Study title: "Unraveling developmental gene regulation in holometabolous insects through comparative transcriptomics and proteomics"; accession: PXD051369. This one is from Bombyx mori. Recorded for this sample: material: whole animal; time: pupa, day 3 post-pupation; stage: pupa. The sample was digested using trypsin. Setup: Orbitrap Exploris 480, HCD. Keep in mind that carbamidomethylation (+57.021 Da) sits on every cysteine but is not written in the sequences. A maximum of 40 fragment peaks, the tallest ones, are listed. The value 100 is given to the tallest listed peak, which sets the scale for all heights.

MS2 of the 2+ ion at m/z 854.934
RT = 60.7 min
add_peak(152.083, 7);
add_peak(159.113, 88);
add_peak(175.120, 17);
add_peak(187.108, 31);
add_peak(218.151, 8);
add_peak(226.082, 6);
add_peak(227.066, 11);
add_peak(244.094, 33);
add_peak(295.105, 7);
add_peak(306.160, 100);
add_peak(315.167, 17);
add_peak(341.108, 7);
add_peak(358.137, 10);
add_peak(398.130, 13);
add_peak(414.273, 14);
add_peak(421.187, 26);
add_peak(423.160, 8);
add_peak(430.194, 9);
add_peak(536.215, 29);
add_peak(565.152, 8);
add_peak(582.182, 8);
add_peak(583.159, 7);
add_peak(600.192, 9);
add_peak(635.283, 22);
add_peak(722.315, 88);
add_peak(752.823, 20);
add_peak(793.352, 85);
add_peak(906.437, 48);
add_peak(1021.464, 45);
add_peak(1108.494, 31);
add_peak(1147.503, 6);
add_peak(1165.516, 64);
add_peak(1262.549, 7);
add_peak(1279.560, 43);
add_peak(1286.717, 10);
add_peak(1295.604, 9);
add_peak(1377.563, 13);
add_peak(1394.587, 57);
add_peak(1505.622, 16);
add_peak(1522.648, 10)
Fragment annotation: none made
Sequence: unassigned